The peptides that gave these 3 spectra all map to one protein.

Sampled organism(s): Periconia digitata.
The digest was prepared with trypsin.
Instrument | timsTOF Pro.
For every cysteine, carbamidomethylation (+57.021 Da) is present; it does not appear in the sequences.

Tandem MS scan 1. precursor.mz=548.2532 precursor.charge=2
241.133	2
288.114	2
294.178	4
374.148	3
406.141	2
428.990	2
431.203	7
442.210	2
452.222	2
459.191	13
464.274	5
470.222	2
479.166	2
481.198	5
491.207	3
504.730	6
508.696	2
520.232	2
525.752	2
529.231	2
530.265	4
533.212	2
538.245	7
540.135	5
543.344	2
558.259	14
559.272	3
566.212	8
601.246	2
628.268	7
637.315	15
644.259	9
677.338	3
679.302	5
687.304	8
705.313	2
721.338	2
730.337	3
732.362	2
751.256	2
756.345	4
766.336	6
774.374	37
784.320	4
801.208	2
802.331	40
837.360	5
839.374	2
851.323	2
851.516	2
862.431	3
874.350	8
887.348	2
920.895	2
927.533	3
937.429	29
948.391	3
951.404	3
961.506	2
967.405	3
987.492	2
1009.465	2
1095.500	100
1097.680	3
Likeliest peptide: SAYHVEDFK, very strong
Peak assignments:
241.133	2 [n/a]
288.114	2 [n/a]
294.178	4 [y2]
374.148	3 [n/a]
406.141	2 [n/a]
428.990	2 [n/a]
431.203	7 [n/a]
442.210	2 [n/a]
452.222	2 [n/a]
459.191	13 [b4]
464.274	5 [n/a]
470.222	2 [n/a]
479.166	2 [n/a]
481.198	5 [HVED internal]
491.207	3 [VEDF internal]
504.730	6 [y8(2+)]
508.696	2 [n/a]
520.232	2 [y4-18]
525.752	2 [n/a]
529.231	2 [YHVE internal]
530.265	4 [a5]
533.212	2 [n/a]
538.245	7 [y4]
540.135	5 [n/a]
543.344	2 [n/a]
558.259	14 [b5]
559.272	3 [n/a]
566.212	8 [n/a]
601.246	2 [n/a]
628.268	7 [n/a]
637.315	15 [y5]
644.259	9 [n/a]
677.338	3 [n/a]
679.302	5 [n/a]
687.304	8 [b6]
705.313	2 [n/a]
721.338	2 [n/a]
730.337	3 [n/a]
732.362	2 [n/a]
751.256	2 [n/a]
756.345	4 [y6-18]
766.336	6 [n/a]
774.374	37 [y6]
784.320	4 [b7-18]
801.208	2 [n/a]
802.331	40 [b7]
837.360	5 [n/a]
839.374	2 [n/a]
851.323	2 [n/a]
851.516	2 [n/a]
862.431	3 [n/a]
874.350	8 [n/a]
887.348	2 [n/a]
920.895	2 [n/a]
927.533	3 [n/a]
937.429	29 [y7]
948.391	3 [n/a]
951.404	3 [n/a]
961.506	2 [n/a]
967.405	3 [n/a]
987.492	2 [n/a]
1009.465	2 [n/a]
1095.500	100 [parent]
1097.680	3 [n/a]

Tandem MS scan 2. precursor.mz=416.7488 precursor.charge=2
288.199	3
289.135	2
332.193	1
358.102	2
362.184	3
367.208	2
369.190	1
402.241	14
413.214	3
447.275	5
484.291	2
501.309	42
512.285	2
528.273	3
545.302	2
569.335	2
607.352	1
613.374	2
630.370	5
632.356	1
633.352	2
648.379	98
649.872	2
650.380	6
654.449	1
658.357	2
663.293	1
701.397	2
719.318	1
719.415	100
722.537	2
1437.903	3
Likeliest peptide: LAFVNLR, very strong
Peak assignments:
288.199	3 [y2]
289.135	2 [n/a]
332.193	1 [b3]
358.102	2 [n/a]
362.184	3 [n/a]
367.208	2 [n/a]
369.190	1 [n/a]
402.241	14 [y3]
413.214	3 [n/a]
447.275	5 [n/a]
484.291	2 [n/a]
501.309	42 [y4]
512.285	2 [n/a]
528.273	3 [b5-17]
545.302	2 [b5]
569.335	2 [n/a]
607.352	1 [n/a]
613.374	2 [n/a]
630.370	5 [n/a]
632.356	1 [n/a]
633.352	2 [n/a]
648.379	98 [y5]
649.872	2 [n/a]
650.380	6 [n/a]
654.449	1 [n/a]
658.357	2 [n/a]
663.293	1 [n/a]
701.397	2 [n/a]
719.318	1 [n/a]
719.415	100 [y6]
722.537	2 [n/a]
1437.903	3 [n/a]

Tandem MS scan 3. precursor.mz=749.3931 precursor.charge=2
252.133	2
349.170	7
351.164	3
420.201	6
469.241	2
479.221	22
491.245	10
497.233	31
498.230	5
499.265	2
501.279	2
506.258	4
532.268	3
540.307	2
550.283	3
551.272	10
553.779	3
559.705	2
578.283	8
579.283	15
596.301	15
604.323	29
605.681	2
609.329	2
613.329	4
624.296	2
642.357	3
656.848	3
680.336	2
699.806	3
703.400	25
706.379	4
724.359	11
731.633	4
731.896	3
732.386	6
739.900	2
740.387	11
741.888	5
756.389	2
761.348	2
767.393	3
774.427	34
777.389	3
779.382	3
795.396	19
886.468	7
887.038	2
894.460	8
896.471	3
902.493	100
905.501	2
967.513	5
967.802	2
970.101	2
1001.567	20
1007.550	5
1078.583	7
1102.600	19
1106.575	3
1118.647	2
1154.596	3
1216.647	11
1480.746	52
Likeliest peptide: [Gln->pyro-Glu]-QGLNTVQAVIAASDK, very strong
Peak assignments:
252.133	2 [n/a]
349.170	7 [y3]
351.164	3 [n/a]
420.201	6 [y4]
469.241	2 [a5]
479.221	22 [b5-18]
491.245	10 [y5]
497.233	31 [b5]
498.230	5 [n/a]
499.265	2 [n/a]
501.279	2 [y10(2+)]
506.258	4 [n/a]
532.268	3 [n/a]
540.307	2 [n/a]
550.283	3 [n/a]
551.272	10 [n/a]
553.779	3 [n/a]
559.705	2 [n/a]
578.283	8 [b6-18]
579.283	15 [b6-17]
596.301	15 [b6]
604.323	29 [y6]
605.681	2 [n/a]
609.329	2 [n/a]
613.329	4 [n/a]
624.296	2 [n/a]
642.357	3 [n/a]
656.848	3 [y13-17(2+)]
680.336	2 [n/a]
699.806	3 [n/a]
703.400	25 [y7]
706.379	4 [n/a]
724.359	11 [b7]
731.633	4 [n/a]
731.896	3 [n/a]
732.386	6 [n/a]
739.900	2 [n/a]
740.387	11 [parent-18(2+)]
741.888	5 [n/a]
756.389	2 [n/a]
761.348	2 [n/a]
767.393	3 [n/a]
774.427	34 [y8]
777.389	3 [b8-18]
779.382	3 [n/a]
795.396	19 [b8]
886.468	7 [n/a]
887.038	2 [n/a]
894.460	8 [b9]
896.471	3 [n/a]
902.493	100 [y9]
905.501	2 [n/a]
967.513	5 [n/a]
967.802	2 [n/a]
970.101	2 [n/a]
1001.567	20 [y10]
1007.550	5 [b10]
1078.583	7 [b11]
1102.600	19 [y11]
1106.575	3 [n/a]
1118.647	2 [n/a]
1154.596	3 [n/a]
1216.647	11 [y12]
1480.746	52 [n/a]

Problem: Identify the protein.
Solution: Probable aspartate--tRNA ligase, cytoplasmic (PDIGIT_LOCUS10912, A0A9W4UML4).

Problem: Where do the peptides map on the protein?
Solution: LAFVNLR (174-180), QGLNTVQAVIAASDK (181-195), SAYHVEDFK (439-447).

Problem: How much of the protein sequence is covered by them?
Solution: Sequence coverage is 5% (31 of 616 residues).